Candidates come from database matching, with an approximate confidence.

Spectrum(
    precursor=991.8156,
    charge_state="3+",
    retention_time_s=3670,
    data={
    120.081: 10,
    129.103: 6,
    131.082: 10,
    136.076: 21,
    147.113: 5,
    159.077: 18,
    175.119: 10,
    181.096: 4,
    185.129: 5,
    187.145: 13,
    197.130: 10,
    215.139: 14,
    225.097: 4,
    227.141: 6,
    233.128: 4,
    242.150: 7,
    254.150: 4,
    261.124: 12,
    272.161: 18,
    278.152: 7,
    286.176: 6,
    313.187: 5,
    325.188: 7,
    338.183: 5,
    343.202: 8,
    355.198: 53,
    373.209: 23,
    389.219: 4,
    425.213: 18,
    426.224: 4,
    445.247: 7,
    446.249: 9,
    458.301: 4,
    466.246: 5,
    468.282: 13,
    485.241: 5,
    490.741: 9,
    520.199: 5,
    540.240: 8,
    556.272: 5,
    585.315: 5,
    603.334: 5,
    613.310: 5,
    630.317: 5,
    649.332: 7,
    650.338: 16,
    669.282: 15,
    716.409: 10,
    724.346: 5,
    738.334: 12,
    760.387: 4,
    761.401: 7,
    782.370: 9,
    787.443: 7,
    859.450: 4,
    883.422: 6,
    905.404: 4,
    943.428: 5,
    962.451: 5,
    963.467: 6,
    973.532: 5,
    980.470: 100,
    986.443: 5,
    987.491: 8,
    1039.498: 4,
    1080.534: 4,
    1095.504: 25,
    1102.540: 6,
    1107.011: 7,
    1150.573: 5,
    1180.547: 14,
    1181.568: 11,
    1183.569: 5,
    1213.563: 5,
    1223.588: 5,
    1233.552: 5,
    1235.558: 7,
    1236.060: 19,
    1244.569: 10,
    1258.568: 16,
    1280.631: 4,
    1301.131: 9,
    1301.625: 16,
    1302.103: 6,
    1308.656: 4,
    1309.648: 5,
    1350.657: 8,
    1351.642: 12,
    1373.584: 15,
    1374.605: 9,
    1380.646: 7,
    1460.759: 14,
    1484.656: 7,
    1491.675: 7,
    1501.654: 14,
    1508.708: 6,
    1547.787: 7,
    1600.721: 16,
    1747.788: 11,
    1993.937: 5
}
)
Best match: SALTIQFIQSHFVQDYDPTIEDSYR
Probability correct: 0.99
Modifications: none | Monoisotopic mass: 2972.4192 Da | Intensity explained: 64% | Bond coverage: 21 of 24 | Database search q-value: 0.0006 | Order not shown by the fragments: S1-A2, I8-Q9, S10-H11
Fragment assignments: 120.081 = immonium F | 131.082 = a(2) | 136.076 = immonium Y | 159.077 = b(2) | 175.119 = y(1) | 185.129 = internal AL | 187.145 = internal LT-CO | 197.130 = internal LT-H2O | 215.139 = internal LT | 225.097 = internal SH | 242.150 = internal IQ | 254.150 = b(3)-H2O | 272.161 = b(3) | 286.176 = internal ALT | 338.183 = y(2) | 355.198 = b(4)-H2O | 373.209 = b(4) | 389.219 = internal IQF | 425.213 = y(3) | 468.282 = b(5)-H2O | 490.741 = y(8)^2 | 540.240 = y(4) | 669.282 = y(5) | 782.370 = y(6) | 883.422 = y(7) | 962.451 = y(8)-H2O | 980.470 = y(8) | 986.443 = y(16)^2 | 1095.504 = y(9) | 1107.011 = y(18)^2 | 1180.547 = y(19)^2 | 1235.558 = y(20)-H2O^2 | 1236.060 = y(20)-NH3^2 | 1244.569 = y(20)^2 | 1258.568 = y(10) | 1301.131 = y(21)^2 | 1301.625 = y(21)^2 13C | 1309.648 = b(23)-H2O^2 | 1351.642 = y(22)^2 | 1373.584 = y(11) | 1501.654 = y(12) | 1600.721 = y(13) | 1747.788 = y(14) | 1993.937 = b(17)

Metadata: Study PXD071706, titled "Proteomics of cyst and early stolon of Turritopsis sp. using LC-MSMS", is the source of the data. The sample: organism: Turritopsis sp; material: cyst; treatment: mechanical injury. The protein sample was treated with trypsin for digestion. Recorded with HCD fragmentation (instrument: LTQ Orbitrap).